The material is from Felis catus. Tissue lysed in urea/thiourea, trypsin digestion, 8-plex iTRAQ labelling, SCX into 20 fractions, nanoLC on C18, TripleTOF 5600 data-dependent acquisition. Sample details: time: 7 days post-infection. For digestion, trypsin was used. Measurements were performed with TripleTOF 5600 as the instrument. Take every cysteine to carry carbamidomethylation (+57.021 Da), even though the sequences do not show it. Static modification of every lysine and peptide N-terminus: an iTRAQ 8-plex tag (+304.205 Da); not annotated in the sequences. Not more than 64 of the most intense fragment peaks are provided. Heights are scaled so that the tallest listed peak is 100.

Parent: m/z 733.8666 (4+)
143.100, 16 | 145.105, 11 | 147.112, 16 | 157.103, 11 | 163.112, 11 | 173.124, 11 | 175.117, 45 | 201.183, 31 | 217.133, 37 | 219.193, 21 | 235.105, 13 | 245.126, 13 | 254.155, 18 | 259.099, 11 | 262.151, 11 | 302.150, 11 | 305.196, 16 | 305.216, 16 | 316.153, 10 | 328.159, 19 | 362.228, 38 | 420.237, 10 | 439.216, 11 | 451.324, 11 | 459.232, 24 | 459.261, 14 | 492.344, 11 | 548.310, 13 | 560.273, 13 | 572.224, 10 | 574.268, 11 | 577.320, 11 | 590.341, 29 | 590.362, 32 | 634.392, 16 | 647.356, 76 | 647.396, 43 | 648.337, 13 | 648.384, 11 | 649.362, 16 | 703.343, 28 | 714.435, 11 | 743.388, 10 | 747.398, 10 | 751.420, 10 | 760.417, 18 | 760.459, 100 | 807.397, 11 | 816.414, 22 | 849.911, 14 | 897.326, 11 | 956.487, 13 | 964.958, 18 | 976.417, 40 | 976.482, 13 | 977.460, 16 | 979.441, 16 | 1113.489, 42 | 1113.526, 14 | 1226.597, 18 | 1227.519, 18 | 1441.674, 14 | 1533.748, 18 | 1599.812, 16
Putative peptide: GLDGIPFTVDATSQIHCIEDFHR
Match confidence: secure, 99%
Elemental formula: C122[13C]7H198N35[15N]O40S | Calculated monoisotopic mass: 2931.4492 Da | Precursor error: -4.1 ppm | Share of listed intensity explained: 38% | Bond coverage: 12 of 22 | Protein: LIM zinc-binding domain-containing protein (TRIP6, A0ABI7W8S2) | Location: 373-395 | Neutral mass: 2931.437 Da
Annotation: 175.12 (y1), 574.27 (y4), 816.41 (y6), 976.42 (y7), 1113.49 (y8), 1226.60 (y9), 1441.67 (y11), 964.96 (y16++), 362.23 (b1), 590.34 (b3), 647.36 (b4), 760.46 (b5), 459.26 (internal IPFT), 560.27 (internal PFTVD)